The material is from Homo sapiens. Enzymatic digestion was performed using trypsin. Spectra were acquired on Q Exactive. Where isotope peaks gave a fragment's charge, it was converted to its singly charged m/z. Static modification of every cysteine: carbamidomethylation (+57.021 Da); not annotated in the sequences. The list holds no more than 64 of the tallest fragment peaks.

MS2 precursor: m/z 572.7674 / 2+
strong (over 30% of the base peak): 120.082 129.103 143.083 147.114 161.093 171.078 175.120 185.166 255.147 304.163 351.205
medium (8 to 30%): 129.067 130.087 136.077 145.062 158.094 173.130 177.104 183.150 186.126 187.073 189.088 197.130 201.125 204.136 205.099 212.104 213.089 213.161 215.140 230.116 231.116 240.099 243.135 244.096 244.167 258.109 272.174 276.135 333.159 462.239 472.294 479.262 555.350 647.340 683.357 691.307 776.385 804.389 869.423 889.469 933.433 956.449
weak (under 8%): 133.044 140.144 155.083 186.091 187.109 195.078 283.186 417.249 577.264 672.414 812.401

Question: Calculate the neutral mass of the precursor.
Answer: 1143.520 Da, which is the difference m/z − 1.00728 multiplied by 2.

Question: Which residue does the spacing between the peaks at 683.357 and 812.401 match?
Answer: The observed gap, 129.044, agrees with the residue mass of glutamate (E), 129.043.

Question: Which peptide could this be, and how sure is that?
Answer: STSGEGFQFGK
Est. probability: 99%

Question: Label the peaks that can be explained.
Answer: imm(F) (120.082), y1-H2O (129.103), y1-NH3 (130.087), y1 (147.114), a2 (161.093), b2-H2O (171.078), y2-H2O (186.126), y2-NH3 (187.109), b2 (189.088), y2 (204.136), internal-GEG (244.096), b3-H2O (258.109), internal-GFQ (333.159), y3 (351.205), y4-NH3 (462.239), y4 (479.262), y6 (683.357), y7 (812.401), y8 (869.423), y9 (956.449)